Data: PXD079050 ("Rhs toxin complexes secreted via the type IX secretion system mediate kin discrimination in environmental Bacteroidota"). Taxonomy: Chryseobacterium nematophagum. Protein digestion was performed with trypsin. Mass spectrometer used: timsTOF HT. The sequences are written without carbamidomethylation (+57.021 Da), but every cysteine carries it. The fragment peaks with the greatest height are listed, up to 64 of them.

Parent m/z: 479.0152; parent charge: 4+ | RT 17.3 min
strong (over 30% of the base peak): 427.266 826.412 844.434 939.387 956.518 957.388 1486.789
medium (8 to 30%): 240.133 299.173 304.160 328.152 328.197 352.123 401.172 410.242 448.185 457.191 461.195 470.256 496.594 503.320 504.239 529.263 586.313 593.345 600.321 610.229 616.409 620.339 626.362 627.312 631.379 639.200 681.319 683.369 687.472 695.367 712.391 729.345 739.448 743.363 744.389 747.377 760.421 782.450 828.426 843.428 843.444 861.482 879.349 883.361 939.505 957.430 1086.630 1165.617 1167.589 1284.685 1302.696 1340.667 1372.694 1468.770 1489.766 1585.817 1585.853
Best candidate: KQAVPSSEKPTEQKVEK (confidence 0.99)
PTMs: none
Elemental formula: C82H141N23O29
Precursor mass error: +2.7 ppm
Bonds covered: 9 of 16
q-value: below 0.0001
Protein: Dihydrolipoamide acetyltransferase component of pyruvate dehydrogenase complex (D1632_10155, A0A3M7LB03)
Residues: 214-230
Measured neutral mass: 1912.032 Da
Residues whose order the peaks leave open: K1-A3, S7-E8, K9-P10, K14-K17
Explained peaks: 503.320: y4, 631.379: y5, 760.421: y6, 861.482: y7, 1086.630: y9, 1302.696: y11, 695.367: y12^2+, 1486.789: y13, 1585.853: y14, 328.197: b3, 427.266: b4, 844.434: y7-17, 1284.685: y11-18, 1372.694: y12-17, 1468.770: y13-18, 240.133: b2-17, 410.242: b4-17, 593.345: b6-18, 299.173: internal-QAV, 328.152: internal-PTE, 529.263: internal-PSSEK